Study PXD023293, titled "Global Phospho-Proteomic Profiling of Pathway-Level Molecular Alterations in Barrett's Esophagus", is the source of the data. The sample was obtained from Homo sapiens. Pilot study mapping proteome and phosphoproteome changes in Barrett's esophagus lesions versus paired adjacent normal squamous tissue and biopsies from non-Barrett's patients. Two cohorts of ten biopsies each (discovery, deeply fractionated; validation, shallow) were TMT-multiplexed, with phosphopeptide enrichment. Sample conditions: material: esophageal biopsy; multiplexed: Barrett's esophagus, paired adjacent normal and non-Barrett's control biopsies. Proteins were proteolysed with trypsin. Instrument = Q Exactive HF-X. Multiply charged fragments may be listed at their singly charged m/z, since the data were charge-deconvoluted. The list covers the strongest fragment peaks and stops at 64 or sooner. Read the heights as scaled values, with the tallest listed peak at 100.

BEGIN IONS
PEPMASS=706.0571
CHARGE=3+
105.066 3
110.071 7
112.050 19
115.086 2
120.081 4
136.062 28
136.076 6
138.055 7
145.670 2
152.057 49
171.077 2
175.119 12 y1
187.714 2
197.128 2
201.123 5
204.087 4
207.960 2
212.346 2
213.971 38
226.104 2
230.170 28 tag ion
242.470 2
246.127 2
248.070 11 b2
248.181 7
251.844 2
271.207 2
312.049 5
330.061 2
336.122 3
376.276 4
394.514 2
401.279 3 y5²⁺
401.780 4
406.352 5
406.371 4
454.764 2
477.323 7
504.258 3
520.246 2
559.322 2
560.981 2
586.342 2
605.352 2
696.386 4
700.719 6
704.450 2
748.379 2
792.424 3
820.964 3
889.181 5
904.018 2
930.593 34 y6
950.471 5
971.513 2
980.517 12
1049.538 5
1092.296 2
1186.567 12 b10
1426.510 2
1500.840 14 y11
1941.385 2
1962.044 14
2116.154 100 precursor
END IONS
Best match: SC[Carbamidomethyl]LVRPLMNDEGLK[TMT6plex]VR
Confidence: moderate, 70%
Other candidates: anything else (very low, 30%)